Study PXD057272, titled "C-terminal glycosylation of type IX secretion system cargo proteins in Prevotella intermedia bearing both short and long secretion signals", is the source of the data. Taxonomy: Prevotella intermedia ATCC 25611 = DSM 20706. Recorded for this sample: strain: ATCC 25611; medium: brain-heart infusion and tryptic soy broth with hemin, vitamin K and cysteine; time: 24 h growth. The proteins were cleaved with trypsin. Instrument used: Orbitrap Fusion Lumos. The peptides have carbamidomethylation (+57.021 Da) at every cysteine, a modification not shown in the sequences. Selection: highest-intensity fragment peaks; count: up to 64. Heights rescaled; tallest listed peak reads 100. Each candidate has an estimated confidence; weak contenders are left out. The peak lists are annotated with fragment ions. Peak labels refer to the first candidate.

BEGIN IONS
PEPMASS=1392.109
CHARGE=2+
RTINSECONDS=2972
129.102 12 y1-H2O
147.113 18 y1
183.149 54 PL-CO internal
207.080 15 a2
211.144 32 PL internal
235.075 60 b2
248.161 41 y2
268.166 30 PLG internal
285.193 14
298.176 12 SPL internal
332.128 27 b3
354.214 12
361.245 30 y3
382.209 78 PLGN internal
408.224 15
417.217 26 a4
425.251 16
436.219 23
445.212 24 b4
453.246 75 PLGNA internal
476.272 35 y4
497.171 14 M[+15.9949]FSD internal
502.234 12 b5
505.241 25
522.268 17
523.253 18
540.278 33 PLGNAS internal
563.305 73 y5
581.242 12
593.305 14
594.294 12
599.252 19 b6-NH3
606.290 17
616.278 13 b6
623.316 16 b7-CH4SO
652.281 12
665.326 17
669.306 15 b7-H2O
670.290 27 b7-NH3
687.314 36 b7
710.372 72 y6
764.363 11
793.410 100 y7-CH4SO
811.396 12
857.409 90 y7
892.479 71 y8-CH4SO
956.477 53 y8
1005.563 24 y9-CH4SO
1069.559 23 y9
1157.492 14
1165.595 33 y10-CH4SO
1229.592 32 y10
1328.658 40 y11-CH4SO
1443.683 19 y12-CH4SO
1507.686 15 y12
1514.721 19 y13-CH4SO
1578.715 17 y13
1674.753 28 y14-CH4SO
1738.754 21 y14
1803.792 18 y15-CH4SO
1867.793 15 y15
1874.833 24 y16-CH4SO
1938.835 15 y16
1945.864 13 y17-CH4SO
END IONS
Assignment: M[+15.9949]SPLGNASAAECADYCIVM[+15.9949]FSDLTK (0.99)
Modifications: oxidation on M1 and oxidation on M19
Formula: C116H183N29O42S4
Theoretical neutral mass: 2782.1958 Da
Share of listed intensity explained: 86%
Backbone bonds with an ion: 21 of 24
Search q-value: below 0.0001
Precursor neutral mass: 2782.203 Da
Order taken from the database: M1-S2, S8-A9, D14-Y15